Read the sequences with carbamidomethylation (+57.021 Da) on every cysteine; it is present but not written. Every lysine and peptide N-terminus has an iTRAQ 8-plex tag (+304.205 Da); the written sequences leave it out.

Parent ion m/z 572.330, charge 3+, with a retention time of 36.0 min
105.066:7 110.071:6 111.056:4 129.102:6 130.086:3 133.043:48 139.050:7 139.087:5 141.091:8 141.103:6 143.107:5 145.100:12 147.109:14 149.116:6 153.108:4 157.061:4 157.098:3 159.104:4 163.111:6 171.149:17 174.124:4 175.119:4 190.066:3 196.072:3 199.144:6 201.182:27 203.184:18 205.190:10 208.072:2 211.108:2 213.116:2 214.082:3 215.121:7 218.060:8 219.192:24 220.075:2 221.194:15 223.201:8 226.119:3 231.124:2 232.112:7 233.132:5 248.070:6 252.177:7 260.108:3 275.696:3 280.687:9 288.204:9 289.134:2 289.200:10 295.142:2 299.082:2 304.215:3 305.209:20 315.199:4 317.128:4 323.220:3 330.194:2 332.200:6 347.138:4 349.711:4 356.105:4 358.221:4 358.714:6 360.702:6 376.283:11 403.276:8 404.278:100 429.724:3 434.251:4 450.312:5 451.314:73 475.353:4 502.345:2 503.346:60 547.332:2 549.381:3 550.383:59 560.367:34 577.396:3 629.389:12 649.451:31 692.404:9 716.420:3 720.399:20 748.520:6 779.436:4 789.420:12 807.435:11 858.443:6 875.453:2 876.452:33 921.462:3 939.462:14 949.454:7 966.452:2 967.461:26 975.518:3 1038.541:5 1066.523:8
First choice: VVGCSCVVVK
Probability: 0.99
Mods: only the fixed ones | Molecular formula: C60[13C]14H131N19[15N]2O20S2 | Explained intensity: 58% | Backbone bonds with an ion: 9 of 9 | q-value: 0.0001 | Measured neutral mass: 1713.968 Da | Order not fixed by the main ion series: none
Interpreted peaks: VG-CO internal 129.102 | immonium C(cam) 133.043 | VG internal 157.098 | VV-CO internal 171.149 | VV internal 199.144 | GC internal 218.060 | CS-CO internal 220.075 | CS internal 248.070 | y2++ 275.696 | tag ion 305.209 | VGC internal 317.128 | SCV internal 347.138 | a1 376.283 | b1 404.278 | y1 451.314 | a2 475.353 | b2 503.346 | y2 550.383 | b3 560.367 | y3 649.451 | a4 692.404 | b4 720.399 | y4 748.520 | a5 779.436 | b5-H2O 789.420 | b5 807.435 | a6 939.462 | b6-H2O 949.454 | b6 967.461 | b7 1066.523

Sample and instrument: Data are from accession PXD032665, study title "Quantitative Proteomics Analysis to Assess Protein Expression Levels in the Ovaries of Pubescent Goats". This one is from Capra hircus. Recorded for this sample: strain: Anhui white goat; material: ovary; itraq mix: prepubertal and pubertal ovaries. Protease used: trypsin. MS/MS acquired on Q Exactive HF.